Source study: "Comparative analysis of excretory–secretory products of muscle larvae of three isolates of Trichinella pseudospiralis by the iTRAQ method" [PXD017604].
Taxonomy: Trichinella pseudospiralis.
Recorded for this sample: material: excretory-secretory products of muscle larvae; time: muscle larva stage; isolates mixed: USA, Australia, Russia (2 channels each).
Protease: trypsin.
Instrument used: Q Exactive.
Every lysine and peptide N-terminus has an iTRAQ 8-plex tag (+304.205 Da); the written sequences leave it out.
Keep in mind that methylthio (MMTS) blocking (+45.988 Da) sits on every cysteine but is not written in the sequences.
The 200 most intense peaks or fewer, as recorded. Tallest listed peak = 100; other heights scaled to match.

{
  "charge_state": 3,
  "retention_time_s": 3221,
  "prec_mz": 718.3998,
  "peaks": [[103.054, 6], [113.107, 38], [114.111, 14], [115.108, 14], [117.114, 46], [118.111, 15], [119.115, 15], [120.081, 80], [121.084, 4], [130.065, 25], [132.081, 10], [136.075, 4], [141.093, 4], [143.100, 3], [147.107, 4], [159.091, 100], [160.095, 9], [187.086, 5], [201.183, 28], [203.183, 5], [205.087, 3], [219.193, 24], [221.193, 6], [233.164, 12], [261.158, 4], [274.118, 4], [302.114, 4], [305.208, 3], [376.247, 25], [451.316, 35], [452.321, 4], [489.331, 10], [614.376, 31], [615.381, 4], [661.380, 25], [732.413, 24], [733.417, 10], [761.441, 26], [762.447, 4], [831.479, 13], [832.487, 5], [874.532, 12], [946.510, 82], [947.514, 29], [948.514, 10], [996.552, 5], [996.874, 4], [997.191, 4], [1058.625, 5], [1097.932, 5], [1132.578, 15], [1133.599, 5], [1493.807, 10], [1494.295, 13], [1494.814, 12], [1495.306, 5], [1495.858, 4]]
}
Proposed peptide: ALGDAVDWFLFYK
Confidence: almost certain
Elemental formula: C91[13C]14H153N21[15N]2O25
Calculated monoisotopic mass: 2152.1818 Da
Precursor error: -2.0 ppm
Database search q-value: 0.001
From protein: Deoxyribonuclease-2-alpha (T4E_8358, A0A0V0YLH2)
Species: Trichinella pseudospiralis
Precursor neutral mass: 2152.178 Da
Fragment assignments:
- y1+, 451.316
- y2+, 614.376
- y3+, 761.441
- y4+, 874.532
- b1+, 376.247
- b2+, 489.331
- b4+, 661.380
- b5+, 732.413
- b6+, 831.479
- b7+, 946.510
- b8+, 1132.578
- int FL-CO, 233.164
- int FL, 261.158
- int DW-CO, 274.118
- int DW, 302.114
- Y immonium, 136.075
- W immonium, 159.091
- whole tag, 305.208
- reporter ion, 113.107
- reporter ion, 114.111
- reporter ion, 115.108
- reporter ion, 117.114
- reporter ion, 118.111
- reporter ion, 119.115
- W immonium isotope, 160.095
- y1+ isotope, 452.321
- y2+ isotope, 615.381
- b5+ isotope, 733.417
- y3+ isotope, 762.447
- b6+ isotope, 832.487
- b7+ isotope, 947.514
- b7+ 2nd isotope, 948.514